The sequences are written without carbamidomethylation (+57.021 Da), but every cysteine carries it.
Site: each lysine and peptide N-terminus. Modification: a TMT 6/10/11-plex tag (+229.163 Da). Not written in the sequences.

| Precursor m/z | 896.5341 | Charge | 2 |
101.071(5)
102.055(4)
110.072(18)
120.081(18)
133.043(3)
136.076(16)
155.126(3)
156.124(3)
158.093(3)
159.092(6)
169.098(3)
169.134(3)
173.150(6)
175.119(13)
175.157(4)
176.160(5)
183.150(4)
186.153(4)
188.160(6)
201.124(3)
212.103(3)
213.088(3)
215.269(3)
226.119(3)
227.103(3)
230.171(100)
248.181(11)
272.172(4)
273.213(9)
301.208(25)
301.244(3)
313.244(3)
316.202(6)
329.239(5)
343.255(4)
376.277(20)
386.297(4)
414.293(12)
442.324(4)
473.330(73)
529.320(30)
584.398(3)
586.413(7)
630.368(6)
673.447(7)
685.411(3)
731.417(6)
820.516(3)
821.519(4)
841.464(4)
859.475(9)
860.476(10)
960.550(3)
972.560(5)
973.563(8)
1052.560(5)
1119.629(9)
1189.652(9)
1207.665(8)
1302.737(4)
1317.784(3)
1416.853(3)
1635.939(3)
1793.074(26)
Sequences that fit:
  AIDTTQLFSLPK: 99%
Mods: only the fixed ones
Theoretical neutral mass: 1791.0548 Da
Cleavages seen: 11 of 11
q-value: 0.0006
Protein match: Phosphoenolpyruvate carboxykinase [GTP], mitochondrial (PCK2, Q16822)
Location: 589-600
Organism: Homo sapiens
Observed mass: 1791.054 Da
Marked peaks: Q immonium at 101.071, F immonium at 120.081, internal-SL at 201.124, tag ion at 230.171, a1 at 273.213, b1 at 301.208, y1 at 376.277, a2 at 386.297, b2 at 414.293, y2 at 473.330, b3 at 529.320, y3 at 586.413, b4 at 630.368, y4 at 673.447, b5 at 731.417, y5 at 820.516, b6-18 at 841.464, b6 at 859.475, b7 at 972.560, b8 at 1119.629

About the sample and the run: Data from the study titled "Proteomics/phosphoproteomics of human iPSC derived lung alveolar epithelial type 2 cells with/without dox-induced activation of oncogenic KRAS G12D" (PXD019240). The origin of the sample is Homo sapiens. The sample: strain: iPSC line with NKX2-1 GFP and SFTPC tdTomato reporters; material: iPSC-derived alveolar epithelial type 2 cells; genotype: doxycycline-inducible KRAS G12D in AAVS1; extract: whole proteome; tmt mix: doxycycline vs vehicle. The digestion used trypsin. Mass spectrometer: Q Exactive HF-X. The peak lists were processed by MaxQuant, which moves fragments of known charge to their 1+ m/z.